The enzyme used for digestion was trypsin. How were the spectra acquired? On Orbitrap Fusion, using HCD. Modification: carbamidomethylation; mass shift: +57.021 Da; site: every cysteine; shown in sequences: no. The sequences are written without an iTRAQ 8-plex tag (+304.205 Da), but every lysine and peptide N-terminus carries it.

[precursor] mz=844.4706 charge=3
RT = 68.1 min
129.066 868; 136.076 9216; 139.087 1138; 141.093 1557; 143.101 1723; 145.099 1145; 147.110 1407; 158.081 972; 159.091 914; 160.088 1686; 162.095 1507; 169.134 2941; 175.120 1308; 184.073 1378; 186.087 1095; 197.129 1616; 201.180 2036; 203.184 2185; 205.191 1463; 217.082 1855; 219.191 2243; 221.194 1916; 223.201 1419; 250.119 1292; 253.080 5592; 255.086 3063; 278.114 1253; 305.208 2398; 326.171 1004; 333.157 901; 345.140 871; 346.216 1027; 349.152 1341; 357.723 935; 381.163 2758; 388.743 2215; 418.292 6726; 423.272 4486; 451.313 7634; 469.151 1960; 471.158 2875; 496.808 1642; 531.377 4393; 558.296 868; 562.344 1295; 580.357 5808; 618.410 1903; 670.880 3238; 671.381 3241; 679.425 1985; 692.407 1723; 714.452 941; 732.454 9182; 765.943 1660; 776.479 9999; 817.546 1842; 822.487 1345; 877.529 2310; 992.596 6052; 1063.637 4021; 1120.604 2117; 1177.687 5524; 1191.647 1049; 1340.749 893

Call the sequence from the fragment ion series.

Taking the precursor at m/z 844.4706 with its charge of 3+, we get a neutral mass of 2530.390 Da.

y series, C-terminal end first, starting from the mass of water plus a proton (19.018):
y1 451.313: +432.295 = K(+304.21)
y2 580.357: +129.044 = E
y3 679.425: +99.068 = V
y4 776.479: +97.054 = P
y5 877.529: +101.050 = T
y ion 1120.604: +243.075 = tentatively D + Q, or E + N, order unknown
y ion 1191.647: +71.043 = A
Last y -> MH+ (whole peptide): 1339.75 = a gap, not read here

b ions read from the N-terminal end; the starting point is a proton (1.007):
b1 418.292: +417.285 = L/I with the terminal +304.21
b2 531.377: +113.085 = L/I
b3 618.410: +87.033 = S
b4 732.454: +114.044 = N
b6 992.596: +260.142 = tentatively F + L/I, order unknown
b7 1063.637: +71.041 = A
b8 1177.687: +114.050 = N
b9 1340.749: +163.062 = Y

That gives LLSN(260.142 Da)ANYA(243.075 Da)TPVEK; these steps do not settle the rest. Read L as L or I.

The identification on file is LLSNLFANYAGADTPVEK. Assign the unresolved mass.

260.142: LF, 260.152 by calculation
243.075: GAD, 243.086 by calculation
Peptide mass: 2530.389 Da (calculated).

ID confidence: 0.99
Assigned peaks: 776.479 y4, 136.076 immonium Y, 732.454 b4, 451.313 y1, 418.292 b1, 992.596 b6, 580.357 y2, 1177.687 b8, 531.377 b2, 1063.637 b7, 169.134 int(PV-CO), 877.529 y5, 388.743 y4²⁺, 1120.604 y8, 679.425 y3, 618.410 b3, 217.082 int(DT), 197.129 int(PV), 562.344 y2-H2O, 250.119 int(NY-CO), 278.114 int(NY), 186.087 int(AN), 1191.647 y9, 326.171 int(PVE), 714.452 b4-H2O, 333.157 int(FAN), 1340.749 b9, 345.140 int(GADT), 129.066 int(AG)